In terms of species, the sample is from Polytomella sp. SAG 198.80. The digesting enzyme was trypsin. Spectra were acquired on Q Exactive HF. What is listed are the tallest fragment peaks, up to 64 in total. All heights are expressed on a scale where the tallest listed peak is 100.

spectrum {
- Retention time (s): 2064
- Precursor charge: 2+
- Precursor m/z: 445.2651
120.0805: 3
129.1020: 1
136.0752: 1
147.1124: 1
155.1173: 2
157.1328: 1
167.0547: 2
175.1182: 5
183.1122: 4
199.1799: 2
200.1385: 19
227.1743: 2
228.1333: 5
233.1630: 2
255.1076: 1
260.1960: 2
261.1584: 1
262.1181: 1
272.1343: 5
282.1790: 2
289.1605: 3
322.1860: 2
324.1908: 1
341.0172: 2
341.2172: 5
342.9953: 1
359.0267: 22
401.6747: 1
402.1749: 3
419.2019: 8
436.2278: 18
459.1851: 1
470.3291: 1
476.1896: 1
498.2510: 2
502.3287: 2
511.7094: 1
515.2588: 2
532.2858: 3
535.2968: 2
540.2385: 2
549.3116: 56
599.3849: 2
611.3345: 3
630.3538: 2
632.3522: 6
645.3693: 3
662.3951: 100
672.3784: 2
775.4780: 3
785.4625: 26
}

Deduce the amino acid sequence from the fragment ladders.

Charge 2+ and m/z 445.2651 put the neutral mass of the precursor at 888.516 Da.

From the C-terminus, the y series, with water plus one proton (19.018) as its origin:
y1 175.1182: +156.1004 = R
y2 289.1605: +114.0423 = N
y3 436.2278: +147.0673 = F
y4 549.3116: +113.0838 = L/I
y5 662.3951: +113.0835 = L/I
y6 775.4780: +113.0829 = L/I
Remaining mass between the last y ion and MH+: 114.04 = N

From a start of one proton (1.007), the b ions read from the N-terminal end:
b2 228.1333: +227.1260 = tentatively A + R, or L/I + N, or Q + V, order unknown
b3 341.2172: +113.0839 = L/I

The peptide matched here is NLLLFNR; its mass is calculated as 888.518 Da. These steps cannot tell L from I.

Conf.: 99%
Peak annotations:
120.0805,F immonium
175.1182,y1+
199.1799,int. LL-CO
200.1385,a2+
227.1743,int. LL
228.1333,b2+
233.1630,int. LF-CO
261.1584,int. LF
262.1181,int. FN
272.1343,y2-NH3+
289.1605,y2+
324.1908,b3-NH3+
341.2172,b3+
419.2019,y3-NH3+
436.2278,y3+
532.2858,y4-NH3+
549.3116,y4+
645.3693,y5-NH3+
662.3951,y5+
775.4780,y6+